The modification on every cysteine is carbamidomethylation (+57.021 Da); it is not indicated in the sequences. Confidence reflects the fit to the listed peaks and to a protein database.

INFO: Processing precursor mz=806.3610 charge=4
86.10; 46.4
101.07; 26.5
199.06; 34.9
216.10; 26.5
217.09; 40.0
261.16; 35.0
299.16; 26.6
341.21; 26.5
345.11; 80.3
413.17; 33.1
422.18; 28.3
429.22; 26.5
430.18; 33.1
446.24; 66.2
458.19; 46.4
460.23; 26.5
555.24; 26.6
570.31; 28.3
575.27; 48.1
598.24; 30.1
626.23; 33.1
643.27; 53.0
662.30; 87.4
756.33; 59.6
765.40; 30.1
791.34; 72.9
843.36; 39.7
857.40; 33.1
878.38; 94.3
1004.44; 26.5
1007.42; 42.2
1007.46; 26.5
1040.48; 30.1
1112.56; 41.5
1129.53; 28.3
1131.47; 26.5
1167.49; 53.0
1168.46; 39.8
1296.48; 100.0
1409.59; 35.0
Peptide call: DDNINALTNCITQLNLLECESESEGQNK 99%
Modified residues: only the fixed ones
Calculated monoisotopic mass: 3221.4453 Da
Mass error: -9.4 ppm
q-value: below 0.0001
Source protein: Transport and Golgi organization protein 1 homolog (MIA3, Q5JRA6)
Position in protein: 1399-1426
Neutral mass: 3221.415 Da
Order not fixed by the main ion series: D1-N3, N5-A6, L7-T8, N9-C10, I11-L16, E18-C19, G25-Q26, N27-K28
Fragment matches:
86.10; 46.4 "imm(L/I)"
101.07; 26.5 "unknown"
199.06; 34.9 "unknown"
216.10; 26.5 "TN internal"
217.09; 40.0 "unknown"
261.16; 35.0 "y2+"
299.16; 26.6 "unknown"
341.21; 26.5 "unknown"
345.11; 80.3 "b3+"
413.17; 33.1 "unknown"
422.18; 28.3 "unknown"
429.22; 26.5 "unknown"
430.18; 33.1 "unknown"
446.24; 66.2 "y4+"
458.19; 46.4 "b4+"
460.23; 26.5 "unknown"
555.24; 26.6 "unknown"
570.31; 28.3 "unknown"
575.27; 48.1 "y5+"
598.24; 30.1 "unknown"
626.23; 33.1 "b6-NH3+"
643.27; 53.0 "b6+"
662.30; 87.4 "y6+"
756.33; 59.6 "unknown"
765.40; 30.1 "unknown"
791.34; 72.9 "y7+"
843.36; 39.7 "unknown"
857.40; 33.1 "b8+"
878.38; 94.3 "y8+"
1004.44; 26.5 "unknown"
1007.42; 42.2 "y9+"
1007.46; 26.5 "unknown"
1040.48; 30.1 "unknown"
1112.56; 41.5 "unknown"
1129.53; 28.3 "unknown"
1131.47; 26.5 "b10+"
1167.49; 53.0 "unknown"
1168.46; 39.8 "unknown"
1296.48; 100.0 "y11+"
1409.59; 35.0 "y12+"

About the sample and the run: The biological material was derived from Homo sapiens. Sample details: material: induced pluripotent stem cells; strain: 32R1-P32. The digestion used trypsin. MS used: TripleTOF 5600.